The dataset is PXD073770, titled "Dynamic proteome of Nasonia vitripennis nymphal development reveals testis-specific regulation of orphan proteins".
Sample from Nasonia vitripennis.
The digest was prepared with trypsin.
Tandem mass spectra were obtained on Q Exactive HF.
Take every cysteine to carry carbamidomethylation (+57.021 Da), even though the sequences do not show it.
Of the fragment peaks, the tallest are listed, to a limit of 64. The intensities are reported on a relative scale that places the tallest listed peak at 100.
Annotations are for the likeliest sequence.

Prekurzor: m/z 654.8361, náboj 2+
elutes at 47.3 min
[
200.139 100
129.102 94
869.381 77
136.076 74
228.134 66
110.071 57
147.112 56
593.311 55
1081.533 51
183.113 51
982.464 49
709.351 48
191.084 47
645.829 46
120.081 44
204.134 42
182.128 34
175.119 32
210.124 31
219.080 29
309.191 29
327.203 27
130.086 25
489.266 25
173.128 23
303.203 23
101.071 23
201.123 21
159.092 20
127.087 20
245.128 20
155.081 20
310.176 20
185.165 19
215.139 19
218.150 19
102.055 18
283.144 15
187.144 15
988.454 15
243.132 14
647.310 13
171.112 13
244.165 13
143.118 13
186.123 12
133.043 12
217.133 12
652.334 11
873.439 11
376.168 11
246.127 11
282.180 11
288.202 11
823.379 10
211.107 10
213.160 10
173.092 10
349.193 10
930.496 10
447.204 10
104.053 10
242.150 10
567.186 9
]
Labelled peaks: 147.112: y1; 204.134: y2; 303.203: y3; 489.266: y5; 652.334: y6; 709.351: y7; 869.381: y8; 982.464: y9; 1081.533: y10; 228.134: b2; 327.203: b3; 129.102: y1-H2O; 130.086: y1-NH3; 186.123: y2-H2O; 210.124: b2-H2O; 211.107: b2-NH3; 309.191: b3-H2O; 310.176: b3-NH3; 988.454: b9-H2O; 101.071: a1; 200.139: a2; 645.829: prec-H2O++; 185.165: internal-VI-CO; 213.160: internal-VI; 102.055: imm. E; 133.043: imm. C(cam); 136.076: imm. Y
Sequence: QVVICGYGEVGK (confidence 0.99)
Monoisotopic mass: 1307.6544 Da | Error: +2.5 ppm | Observed mass: 1307.658 Da | Stretches of unproven order: Q1-V2, G8-E9